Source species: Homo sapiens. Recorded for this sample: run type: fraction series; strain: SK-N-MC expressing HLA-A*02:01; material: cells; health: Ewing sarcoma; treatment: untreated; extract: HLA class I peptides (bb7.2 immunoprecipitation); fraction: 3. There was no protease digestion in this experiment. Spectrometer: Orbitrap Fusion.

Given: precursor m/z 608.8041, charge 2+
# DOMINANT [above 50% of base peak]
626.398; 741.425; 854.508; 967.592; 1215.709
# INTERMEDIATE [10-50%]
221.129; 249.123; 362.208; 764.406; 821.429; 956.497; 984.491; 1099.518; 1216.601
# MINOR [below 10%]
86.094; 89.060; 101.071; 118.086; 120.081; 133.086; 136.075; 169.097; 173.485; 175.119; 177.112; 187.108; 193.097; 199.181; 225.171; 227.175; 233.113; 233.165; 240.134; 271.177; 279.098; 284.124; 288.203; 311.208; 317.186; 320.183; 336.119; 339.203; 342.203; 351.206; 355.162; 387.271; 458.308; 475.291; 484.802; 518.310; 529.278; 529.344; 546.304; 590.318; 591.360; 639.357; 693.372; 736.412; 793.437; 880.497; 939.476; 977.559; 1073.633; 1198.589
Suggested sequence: RLFEFAGYDV (0.99)
Formula: C58H81N13O16 | Precursor mass error: +1.0 ppm | Intensity explained: 24% | Cleavages seen: 6 of 9 | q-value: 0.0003 | Source protein: Arginine--tRNA ligase, cytoplasmic (RARS1, P54136) | Precursor neutral mass: 1215.594 Da
Fragment ions: imm. L/I (86.09), y1 (118.09), imm. F (120.08), imm. Y (136.08), y2 (233.11), a4 (518.31), b4-NH3 (529.28), b4 (546.30), b5 (693.37), a6 (736.41), b6 (764.41), a7 (793.44), b7 (821.43), a8 (956.50), b8 (984.49), b9 (1099.52), p (1216.60)